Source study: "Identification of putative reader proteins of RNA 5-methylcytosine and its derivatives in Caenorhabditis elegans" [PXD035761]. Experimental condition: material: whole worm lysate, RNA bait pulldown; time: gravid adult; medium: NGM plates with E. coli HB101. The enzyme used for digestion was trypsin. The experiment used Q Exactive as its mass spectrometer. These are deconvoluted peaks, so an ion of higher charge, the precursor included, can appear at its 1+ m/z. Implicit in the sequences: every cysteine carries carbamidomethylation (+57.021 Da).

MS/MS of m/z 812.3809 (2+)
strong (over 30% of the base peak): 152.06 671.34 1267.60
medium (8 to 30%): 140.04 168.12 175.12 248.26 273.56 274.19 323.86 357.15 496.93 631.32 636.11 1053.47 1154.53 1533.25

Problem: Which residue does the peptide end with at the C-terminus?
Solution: Arginine (R).

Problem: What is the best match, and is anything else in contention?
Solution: NNQLTCYVNQDVR 99%

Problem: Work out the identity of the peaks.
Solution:
ion	m/z
y(1)	175.12
y(2)	274.19
b(3)	357.15
y(8)	1053.47
y(9)	1154.53
y(10)	1267.60

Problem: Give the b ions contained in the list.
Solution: b3.

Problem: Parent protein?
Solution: Ubiquitin carboxyl-terminal hydrolase 14 (usp-14, Q17361), residues 242 to 254.